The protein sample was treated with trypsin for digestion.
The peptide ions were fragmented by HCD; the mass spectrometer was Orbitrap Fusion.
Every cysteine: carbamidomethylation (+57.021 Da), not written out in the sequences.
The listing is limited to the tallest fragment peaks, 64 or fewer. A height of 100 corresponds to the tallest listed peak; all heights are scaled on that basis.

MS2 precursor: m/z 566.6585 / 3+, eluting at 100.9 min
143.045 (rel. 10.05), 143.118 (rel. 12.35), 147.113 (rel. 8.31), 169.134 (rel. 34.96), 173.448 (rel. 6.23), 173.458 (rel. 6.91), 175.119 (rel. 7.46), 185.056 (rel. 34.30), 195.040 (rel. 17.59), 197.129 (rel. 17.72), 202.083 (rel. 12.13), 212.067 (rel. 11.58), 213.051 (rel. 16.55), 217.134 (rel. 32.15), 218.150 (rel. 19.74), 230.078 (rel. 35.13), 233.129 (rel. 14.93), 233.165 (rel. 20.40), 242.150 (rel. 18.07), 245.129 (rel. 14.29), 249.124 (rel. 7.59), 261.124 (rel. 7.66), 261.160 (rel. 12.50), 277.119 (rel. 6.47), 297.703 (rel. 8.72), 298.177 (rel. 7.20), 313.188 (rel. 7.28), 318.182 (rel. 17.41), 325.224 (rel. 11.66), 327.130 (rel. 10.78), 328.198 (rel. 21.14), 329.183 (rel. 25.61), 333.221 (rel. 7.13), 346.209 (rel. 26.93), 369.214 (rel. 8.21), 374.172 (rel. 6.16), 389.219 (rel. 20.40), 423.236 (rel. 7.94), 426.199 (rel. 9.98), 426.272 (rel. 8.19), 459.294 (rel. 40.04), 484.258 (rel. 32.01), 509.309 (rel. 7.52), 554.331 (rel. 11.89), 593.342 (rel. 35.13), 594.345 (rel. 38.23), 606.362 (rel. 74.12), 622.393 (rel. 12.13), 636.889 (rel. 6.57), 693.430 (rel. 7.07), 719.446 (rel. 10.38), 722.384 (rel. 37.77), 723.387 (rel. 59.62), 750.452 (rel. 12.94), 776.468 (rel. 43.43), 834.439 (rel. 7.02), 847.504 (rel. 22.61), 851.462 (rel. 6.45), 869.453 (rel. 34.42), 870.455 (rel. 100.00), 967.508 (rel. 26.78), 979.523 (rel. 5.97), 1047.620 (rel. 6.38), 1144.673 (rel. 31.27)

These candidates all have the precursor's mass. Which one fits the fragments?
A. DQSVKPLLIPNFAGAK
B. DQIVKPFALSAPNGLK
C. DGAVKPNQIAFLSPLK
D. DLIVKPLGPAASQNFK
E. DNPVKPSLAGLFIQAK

E: DNPVKPSLAGLFIQAK. Matched ions (b and y): 3 for A, 1 for B, 1 for C, 1 for D and 16 for E.

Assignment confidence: confident, 99%
Fragment annotation:
| m/z | ion |
|---|---|
| 606.362 | y5 |
| 776.468 | y7 |
| 459.294 | y4 |
| 230.078 | b2 |
| 1144.673 | y11 |
| 346.209 | y3 |
| 329.183 | y3-NH3 |
| 847.504 | y8 |
| 328.198 | y3-H2O |
| 389.219 | FIQ internal |
| 218.150 | y2 |
| 242.150 | LAG internal |
| 318.182 | GLF internal |
| 213.051 | b2-NH3 |
| 202.083 | a2 |
| 622.393 | PVKPSL internal |
| 325.224 | PVK internal |
| 212.067 | b2-H2O |
| 327.130 | b3 |
| 719.446 | y6 |
| 426.199 | b4 |
| 147.113 | y1 |
| 369.214 | PSLA internal |
| 426.272 | KPSL internal |
| 509.309 | PVKPS internal |
| 313.188 | KPS internal |
| 298.177 | PSL internal |
| 834.439 | b8-NH3 |
| 636.889 | y12²⁺ |
| 851.462 | b8 |
| 1047.620 | y10 |
| 979.523 | b10 |
Looks chimeric with: YPFEGIFTR (2+), giving y1 175.119, b2 261.124, y3 423.236, y5 593.342, y6 722.384, y7 869.453